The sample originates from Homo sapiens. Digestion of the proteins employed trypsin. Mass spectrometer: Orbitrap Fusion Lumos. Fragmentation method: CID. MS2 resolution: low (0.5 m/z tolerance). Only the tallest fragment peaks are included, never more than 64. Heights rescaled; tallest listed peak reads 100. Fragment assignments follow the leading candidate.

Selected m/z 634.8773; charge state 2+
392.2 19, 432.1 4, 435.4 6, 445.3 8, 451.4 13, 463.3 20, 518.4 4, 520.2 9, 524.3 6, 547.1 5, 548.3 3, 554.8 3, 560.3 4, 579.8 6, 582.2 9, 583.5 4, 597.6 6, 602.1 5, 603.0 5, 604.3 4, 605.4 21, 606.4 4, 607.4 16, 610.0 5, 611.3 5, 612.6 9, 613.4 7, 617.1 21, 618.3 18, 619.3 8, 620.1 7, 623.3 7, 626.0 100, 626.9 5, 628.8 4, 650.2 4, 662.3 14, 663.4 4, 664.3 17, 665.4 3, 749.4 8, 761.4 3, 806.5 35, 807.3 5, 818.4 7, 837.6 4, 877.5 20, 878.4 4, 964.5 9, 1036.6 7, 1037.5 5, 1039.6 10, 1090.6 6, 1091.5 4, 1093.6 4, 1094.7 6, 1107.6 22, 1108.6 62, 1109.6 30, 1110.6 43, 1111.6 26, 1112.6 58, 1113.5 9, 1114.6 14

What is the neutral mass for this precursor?
The expression (m/z − 1.00728) × 2 evaluates to 1267.740 Da.

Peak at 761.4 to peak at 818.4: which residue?
The residue matching the gap of 57.0 is glycine (G), residue mass 57.0.

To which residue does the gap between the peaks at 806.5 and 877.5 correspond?
The match is alanine (A): gap 71.0, residue mass 71.0.

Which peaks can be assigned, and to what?
451.4 y1 +K[TMTpro]; 605.4 y3 +PG; 662.3 y4 +G; 749.4 y5 +S; 806.5 y6 +G; 877.5 y7 +A; 392.2 b1 +[TMTpro]-S; 463.3 b2 +A; 520.2 b3 +G; 607.4 b4 +S; 664.3 b5 +G; 761.4 b6 +P; 818.4 b7 +G; 445.3 b2-H2O; 626.0 prec-H2O++; 606.4 y3 isotope; 663.4 y4 isotope; 665.4 b5 isotope; 807.3 y6 isotope; 878.4 y7 isotope

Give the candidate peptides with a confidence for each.
[TMTpro]-SAGSGPGK[TMTpro]
Confidence: 0.99

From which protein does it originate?
Ubiquitin-associated protein 2 (UBAP2, Q5T6F2), residues 994 to 1001.